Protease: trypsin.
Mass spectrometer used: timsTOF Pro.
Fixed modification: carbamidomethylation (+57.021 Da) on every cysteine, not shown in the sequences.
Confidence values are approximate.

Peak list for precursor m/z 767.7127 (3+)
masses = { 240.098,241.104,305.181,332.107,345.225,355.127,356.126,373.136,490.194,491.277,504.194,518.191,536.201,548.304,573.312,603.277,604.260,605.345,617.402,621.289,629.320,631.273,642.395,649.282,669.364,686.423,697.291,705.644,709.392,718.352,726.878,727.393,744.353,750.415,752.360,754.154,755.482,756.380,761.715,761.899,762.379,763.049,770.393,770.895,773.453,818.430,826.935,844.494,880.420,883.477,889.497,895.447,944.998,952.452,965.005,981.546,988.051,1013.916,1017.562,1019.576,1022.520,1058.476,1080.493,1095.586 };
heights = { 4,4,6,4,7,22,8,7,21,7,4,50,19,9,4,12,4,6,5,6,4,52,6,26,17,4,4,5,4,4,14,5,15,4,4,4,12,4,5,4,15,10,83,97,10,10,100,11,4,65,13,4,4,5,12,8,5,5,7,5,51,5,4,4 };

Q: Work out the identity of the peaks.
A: [(345.225, "y3"), (686.423, "y6"), (773.453, "y7"), (844.494, "y8"), (981.546, "y9"), (491.277, "y9++"), (1095.586, "y10"), (548.304, "y10++"), (669.364, "y12++"), (726.878, "y13++"), (770.393, "y14++"), (826.935, "y15++"), (883.477, "y16++"), (965.005, "y17++"), (1022.520, "y18++"), (373.136, "b3"), (536.201, "b4"), (649.282, "b5"), (818.430, "y15-NH3++"), (240.098, "b2-H2O"), (355.127, "b3-H2O"), (518.191, "b4-H2O"), (631.273, "b5-H2O"), (744.353, "b6-H2O"), (621.289, "a5"), (761.715, "prec-H2O+++"), (332.107, "internal SDE"), (770.895, "y14++ isotope")]

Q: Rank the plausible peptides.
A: EQDYIISDELNHASIIDGIR
Conf.: confident
Close rivals: nothing close